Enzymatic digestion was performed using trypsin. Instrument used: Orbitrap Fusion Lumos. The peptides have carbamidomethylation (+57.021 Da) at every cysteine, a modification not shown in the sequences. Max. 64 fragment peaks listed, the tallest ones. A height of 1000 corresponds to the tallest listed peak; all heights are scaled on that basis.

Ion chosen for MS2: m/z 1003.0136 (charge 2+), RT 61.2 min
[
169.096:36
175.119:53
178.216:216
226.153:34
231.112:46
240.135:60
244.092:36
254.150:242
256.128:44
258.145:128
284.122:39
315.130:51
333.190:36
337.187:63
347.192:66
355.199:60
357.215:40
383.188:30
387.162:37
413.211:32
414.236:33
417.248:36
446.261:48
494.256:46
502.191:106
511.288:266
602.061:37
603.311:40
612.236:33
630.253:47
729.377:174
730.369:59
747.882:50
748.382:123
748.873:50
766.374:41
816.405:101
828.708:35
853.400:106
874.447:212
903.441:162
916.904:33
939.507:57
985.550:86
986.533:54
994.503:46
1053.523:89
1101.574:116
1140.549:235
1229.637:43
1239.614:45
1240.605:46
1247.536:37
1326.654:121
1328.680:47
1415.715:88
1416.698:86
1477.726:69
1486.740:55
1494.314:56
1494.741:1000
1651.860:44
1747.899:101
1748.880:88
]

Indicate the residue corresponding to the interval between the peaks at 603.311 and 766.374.
A gap of 163.063 fits tyrosine (Y), residue mass 163.063.

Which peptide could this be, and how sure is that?
KEPGVPASVSTVSYGELER
Confidence in the match: 0.99

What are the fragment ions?
169.096 -> PA internal | 175.119 -> y1 | 240.135 -> b2-H2O | 254.150 -> PGV internal | 256.128 -> PAS internal | 258.145 -> b2 | 284.122 -> EPG internal | 337.187 -> b3-H2O | 355.199 -> b3 | 417.248 -> y3 | 494.256 -> b5-NH3 | 511.288 -> b5 | 603.311 -> y5 | 730.369 -> b15^2 | 747.882 -> y14^2 | 766.374 -> y6 | 853.400 -> y7 | 874.447 -> y17^2 | 994.503 -> p-NH3^2 | 1053.523 -> y9 | 1140.549 -> y10 | 1239.614 -> y11 | 1326.654 -> y12 | 1477.726 -> y14-NH3 | 1494.741 -> y14 | 1747.899 -> y17
Likely interfering peptide: EFQDAGEQVVSSPADVAEK/2 at m/z 1003.47, with 347.192 -> y3 | 446.261 -> y4 | 729.377 -> y7 | 816.405 -> y8 | 903.441 -> y9 | 1101.574 -> y11 | 1229.637 -> y12 | 1486.740 -> y15